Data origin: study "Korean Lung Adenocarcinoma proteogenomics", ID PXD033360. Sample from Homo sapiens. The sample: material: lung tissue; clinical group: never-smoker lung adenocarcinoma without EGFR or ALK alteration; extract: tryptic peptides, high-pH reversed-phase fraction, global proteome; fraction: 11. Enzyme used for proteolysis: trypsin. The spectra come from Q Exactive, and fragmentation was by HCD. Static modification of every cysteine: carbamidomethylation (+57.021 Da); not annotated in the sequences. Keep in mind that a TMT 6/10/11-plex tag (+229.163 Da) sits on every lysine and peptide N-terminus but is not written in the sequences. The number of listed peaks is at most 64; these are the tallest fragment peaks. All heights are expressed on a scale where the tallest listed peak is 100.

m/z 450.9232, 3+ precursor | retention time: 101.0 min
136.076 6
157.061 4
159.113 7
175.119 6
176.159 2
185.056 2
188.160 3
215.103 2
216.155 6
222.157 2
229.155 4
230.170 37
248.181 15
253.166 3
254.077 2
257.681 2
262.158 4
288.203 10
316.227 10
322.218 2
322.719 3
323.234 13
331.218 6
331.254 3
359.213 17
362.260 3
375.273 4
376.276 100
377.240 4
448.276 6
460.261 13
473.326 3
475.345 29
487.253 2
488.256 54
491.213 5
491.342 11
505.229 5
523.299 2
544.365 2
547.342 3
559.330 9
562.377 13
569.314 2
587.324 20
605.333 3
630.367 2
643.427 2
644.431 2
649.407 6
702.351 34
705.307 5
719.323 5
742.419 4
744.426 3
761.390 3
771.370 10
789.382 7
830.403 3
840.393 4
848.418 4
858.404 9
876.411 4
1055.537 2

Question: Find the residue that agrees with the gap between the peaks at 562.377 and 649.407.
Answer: Gap: 87.030 | Match: serine (S) | Residue mass: 87.032

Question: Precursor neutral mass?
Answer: 1349.748 Da, from (m/z − 1.00728) × 3.

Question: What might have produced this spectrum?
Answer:
1) EEVDSSVK 99%

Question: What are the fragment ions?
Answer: 215.10 [internal-VD]; 230.17 [tag ion]; 331.22 [a1]; 359.21 [b1]; 376.28 [y1]; 460.26 [a2]; 475.35 [y2]; 488.26 [b2]; 544.37 [y3-18]; 559.33 [a3]; 562.38 [y3]; 569.31 [b3-18]; 587.32 [b3]; 649.41 [y4]; 702.35 [b4]; 761.39 [a5]; 771.37 [b5-18]; 789.38 [b5]; 848.42 [a6]; 858.40 [b6-18]; 876.41 [b6]